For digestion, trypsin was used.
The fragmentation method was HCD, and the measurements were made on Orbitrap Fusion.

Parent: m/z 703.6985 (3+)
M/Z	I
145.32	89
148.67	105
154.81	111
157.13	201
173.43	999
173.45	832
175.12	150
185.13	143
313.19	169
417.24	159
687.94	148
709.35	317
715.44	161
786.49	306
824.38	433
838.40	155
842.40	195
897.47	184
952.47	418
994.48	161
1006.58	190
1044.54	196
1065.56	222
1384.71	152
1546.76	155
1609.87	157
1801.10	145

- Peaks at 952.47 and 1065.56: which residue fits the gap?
  A difference of 113.09 is observed; it matches leucine or isoleucine (L/I), residue mass 113.08.

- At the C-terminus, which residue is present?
  R (arginine).

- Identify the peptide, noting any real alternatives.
  ALQLHGGYGFIKDYEIER, probability 99%

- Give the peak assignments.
  824.38 y6
952.47 y7
709.35 y5
1065.56 y8
157.13 a2
1044.54 b10
842.40 y14++
897.47 b9
313.19 b3
417.24 y3
1546.76 y13
838.40 b15-NH3++
175.12 y1
185.13 b2